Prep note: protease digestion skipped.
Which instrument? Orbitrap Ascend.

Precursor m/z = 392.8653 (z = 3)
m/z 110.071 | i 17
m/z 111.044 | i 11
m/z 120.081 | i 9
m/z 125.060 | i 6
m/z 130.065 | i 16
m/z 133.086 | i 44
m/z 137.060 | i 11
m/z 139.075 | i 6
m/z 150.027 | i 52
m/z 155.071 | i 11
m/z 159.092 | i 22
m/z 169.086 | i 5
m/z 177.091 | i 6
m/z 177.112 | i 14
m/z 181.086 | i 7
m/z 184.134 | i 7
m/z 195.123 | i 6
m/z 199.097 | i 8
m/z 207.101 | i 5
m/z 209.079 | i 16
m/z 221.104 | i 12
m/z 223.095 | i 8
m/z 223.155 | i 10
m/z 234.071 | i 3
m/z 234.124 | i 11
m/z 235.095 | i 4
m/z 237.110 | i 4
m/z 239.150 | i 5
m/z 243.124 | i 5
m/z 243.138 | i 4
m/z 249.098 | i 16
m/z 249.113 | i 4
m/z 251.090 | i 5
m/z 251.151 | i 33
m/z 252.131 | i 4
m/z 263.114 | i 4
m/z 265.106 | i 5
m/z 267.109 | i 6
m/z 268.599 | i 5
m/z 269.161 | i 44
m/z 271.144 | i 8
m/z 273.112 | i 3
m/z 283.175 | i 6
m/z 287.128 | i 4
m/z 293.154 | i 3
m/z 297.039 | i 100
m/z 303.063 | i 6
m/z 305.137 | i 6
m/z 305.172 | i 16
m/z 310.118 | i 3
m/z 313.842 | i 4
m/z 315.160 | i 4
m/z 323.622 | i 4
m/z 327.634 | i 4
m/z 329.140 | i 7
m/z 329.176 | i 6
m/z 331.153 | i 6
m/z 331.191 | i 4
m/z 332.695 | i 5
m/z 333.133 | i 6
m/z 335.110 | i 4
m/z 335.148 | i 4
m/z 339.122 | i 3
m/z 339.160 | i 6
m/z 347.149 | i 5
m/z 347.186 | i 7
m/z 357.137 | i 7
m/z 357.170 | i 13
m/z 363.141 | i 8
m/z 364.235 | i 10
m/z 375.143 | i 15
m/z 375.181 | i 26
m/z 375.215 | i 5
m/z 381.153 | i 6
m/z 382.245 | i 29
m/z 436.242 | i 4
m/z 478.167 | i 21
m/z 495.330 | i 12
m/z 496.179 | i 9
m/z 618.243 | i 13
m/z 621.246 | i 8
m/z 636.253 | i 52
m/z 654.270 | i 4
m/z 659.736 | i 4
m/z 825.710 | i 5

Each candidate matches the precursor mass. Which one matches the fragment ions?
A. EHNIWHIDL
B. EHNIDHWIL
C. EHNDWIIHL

Option: C; peptide: EHNDWIIHL. Matched b and y ion counts: 2 for A, 3 for B and 6 for C.

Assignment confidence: 0.99
Identified fragments: imm(H) = 110.071 | imm(W) = 159.092 | b2-H2O = 249.098 | y2-H2O = 251.151 | b2 = 267.109 | y2 = 269.161 | b3-H2O = 363.141 | y3-H2O = 364.235 | b3 = 381.153 | y3 = 382.245 | b4-H2O = 478.167 | y4 = 495.330 | b4 = 496.179